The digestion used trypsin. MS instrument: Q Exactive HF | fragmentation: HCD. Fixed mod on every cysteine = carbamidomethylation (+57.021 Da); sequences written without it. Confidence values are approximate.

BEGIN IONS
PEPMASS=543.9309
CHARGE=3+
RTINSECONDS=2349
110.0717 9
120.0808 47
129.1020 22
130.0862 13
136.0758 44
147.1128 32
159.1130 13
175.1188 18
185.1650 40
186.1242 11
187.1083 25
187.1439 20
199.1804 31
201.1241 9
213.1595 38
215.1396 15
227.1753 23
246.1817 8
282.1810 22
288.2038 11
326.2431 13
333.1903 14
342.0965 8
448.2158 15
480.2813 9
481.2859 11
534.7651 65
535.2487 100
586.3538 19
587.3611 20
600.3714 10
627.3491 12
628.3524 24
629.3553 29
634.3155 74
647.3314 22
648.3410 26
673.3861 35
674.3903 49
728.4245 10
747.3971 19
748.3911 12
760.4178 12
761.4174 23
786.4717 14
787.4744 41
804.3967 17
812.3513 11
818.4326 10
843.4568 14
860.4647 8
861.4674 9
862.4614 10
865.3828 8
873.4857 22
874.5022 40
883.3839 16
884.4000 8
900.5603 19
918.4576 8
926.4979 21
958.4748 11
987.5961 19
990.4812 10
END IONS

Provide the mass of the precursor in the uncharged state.
1628.771 Da, obtained as 3 × (m/z − 1.00728).

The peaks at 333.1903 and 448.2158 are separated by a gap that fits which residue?
Observed difference: 115.0255. Matching residue: aspartate (D). Residue mass: 115.0269.

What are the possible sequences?
YSEM[+15.9949]ITAAIVSDASR (confident)

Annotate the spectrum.
175.1188 → y1
333.1903 → y3
448.2158 → y4
535.2487 → y5
634.3155 → y6
747.3971 → y7
818.4326 → y8
812.3513 → b7
883.3839 → b8
865.3828 → b8-H2O
136.0758 → Y immonium

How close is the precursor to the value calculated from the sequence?
Against the calculated m/z of 543.9311, the error is -0.4 ppm.

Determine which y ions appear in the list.
y1, y3, y4, y5, y6, y7 and y8.

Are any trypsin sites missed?
Zero missed sites.

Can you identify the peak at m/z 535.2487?
m/z 535.2487 is assigned as y5, that is, the last 5 residues (SDASR), charge 1+.